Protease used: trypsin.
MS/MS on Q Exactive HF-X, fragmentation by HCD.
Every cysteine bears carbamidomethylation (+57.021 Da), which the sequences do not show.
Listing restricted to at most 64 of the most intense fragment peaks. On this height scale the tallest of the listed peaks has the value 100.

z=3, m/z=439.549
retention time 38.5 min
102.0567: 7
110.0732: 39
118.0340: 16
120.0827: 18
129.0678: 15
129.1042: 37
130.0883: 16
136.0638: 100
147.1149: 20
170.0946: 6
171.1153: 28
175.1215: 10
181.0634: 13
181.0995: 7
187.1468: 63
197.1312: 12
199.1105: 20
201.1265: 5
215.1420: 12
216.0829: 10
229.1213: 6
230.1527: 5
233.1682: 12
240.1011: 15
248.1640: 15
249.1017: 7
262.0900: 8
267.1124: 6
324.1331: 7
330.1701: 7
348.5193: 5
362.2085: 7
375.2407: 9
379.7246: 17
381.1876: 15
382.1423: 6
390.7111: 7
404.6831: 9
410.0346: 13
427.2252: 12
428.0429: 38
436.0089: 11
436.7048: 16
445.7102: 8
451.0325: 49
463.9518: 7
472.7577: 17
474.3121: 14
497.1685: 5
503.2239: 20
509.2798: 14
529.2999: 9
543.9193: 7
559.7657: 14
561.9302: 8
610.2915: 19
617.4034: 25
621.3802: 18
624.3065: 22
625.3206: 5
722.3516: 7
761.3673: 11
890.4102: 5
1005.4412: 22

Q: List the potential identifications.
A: PTIDEHDFNTK (secure, 99%)

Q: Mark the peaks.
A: y1 147.1149; y2 248.1640; y3 362.2085; y4 509.2798; y5 624.3065; y6 761.3673; y6^2 381.1876; y7 890.4102; y7^2 445.7102; y8 1005.4412; y8^2 503.2239; y9^2 559.7657; y10^2 610.2915; b2 199.1105; b4 427.2252; b7^2 404.6831; y1-H2O 129.1042; y1-NH3 130.0883; y2-H2O 230.1527; y7-H2O^2 436.7048; b2-H2O 181.0995; a2 171.1153; int. TID 330.1701; int. DEH 382.1423; int. DEHD 497.1685; immonium E 102.0567; immonium H 110.0732; immonium F 120.0827

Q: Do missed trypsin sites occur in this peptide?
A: There are none.

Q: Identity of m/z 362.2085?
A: Peak at m/z 362.2085, assigned y3: the last 3 residues (NTK), charge 1+.

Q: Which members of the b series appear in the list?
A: b2, b4 and b7.

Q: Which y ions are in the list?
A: y1, y2, y3, y4, y5, y6, y7, y8, y9 and y10.